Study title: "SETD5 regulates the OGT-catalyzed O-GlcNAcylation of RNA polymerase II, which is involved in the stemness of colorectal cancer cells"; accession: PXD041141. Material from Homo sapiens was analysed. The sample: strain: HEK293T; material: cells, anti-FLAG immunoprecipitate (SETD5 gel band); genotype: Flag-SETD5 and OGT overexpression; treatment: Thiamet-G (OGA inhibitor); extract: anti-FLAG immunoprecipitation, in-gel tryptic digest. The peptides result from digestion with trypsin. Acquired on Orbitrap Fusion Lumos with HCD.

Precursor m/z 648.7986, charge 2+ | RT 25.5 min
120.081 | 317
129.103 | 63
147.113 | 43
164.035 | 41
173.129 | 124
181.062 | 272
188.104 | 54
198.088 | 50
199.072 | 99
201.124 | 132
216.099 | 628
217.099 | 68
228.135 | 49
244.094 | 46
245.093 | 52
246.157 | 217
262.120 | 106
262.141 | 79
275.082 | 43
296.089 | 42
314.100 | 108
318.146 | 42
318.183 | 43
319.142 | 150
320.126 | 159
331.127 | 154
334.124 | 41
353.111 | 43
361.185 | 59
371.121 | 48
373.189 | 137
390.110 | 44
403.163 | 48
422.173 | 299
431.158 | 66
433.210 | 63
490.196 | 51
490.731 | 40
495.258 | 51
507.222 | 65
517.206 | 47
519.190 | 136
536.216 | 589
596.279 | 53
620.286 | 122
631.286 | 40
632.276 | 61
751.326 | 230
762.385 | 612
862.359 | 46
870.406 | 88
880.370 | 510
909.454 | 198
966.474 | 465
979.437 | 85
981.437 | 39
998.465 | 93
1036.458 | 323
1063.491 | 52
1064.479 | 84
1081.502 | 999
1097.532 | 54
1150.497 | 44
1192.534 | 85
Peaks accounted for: 120.081 (Imm-F) | 129.103 (y(1)-H2O) | 147.113 (y(1)) | 188.104 (a(2)) | 198.088 (b(2)-H2O) | 199.072 (b(2)-NH3) | 216.099 (b(2)) | 228.135 (internal-LN) | 244.094 (internal-QD) | 262.141 (y(2)) | 275.082 (internal-NC[Carbamidomethyl]) | 314.100 (b(3)-NH3) | 318.183 (internal-GFL) | 320.126 (internal-DGF) | 331.127 (b(3)) | 371.121 (b(4)-NH3) | 390.110 (internal-NC[Carbamidomethyl]D) | 422.173 (y(3)) | 433.210 (internal-DGFL) | 517.206 (b(5)-H2O) | 519.190 (y(4)-NH3) | 536.216 (y(4)) | 596.279 (y(10)-H2O++) | 631.286 (y(5)-H2O) | 632.276 (y(5)-NH3) | 762.385 (y(6)) | 909.454 (y(7)) | 966.474 (y(8)) | 1063.491 (y(9)-H2O) | 1064.479 (y(9)-NH3) | 1081.502 (y(9)) | 1150.497 (b(10)) | 1192.534 (y(10)-NH3)
Rank 1: SQDGFLLNC[Carbamidomethyl]DK
Reliability: confident
Other contenders: none
Mods: carbamidomethylation on C9
Elemental formula: C54H85N15O20S
Precursor mass error: +0.8 ppm
Bonds covered: 8 of 10
Neutral mass: 1295.583 Da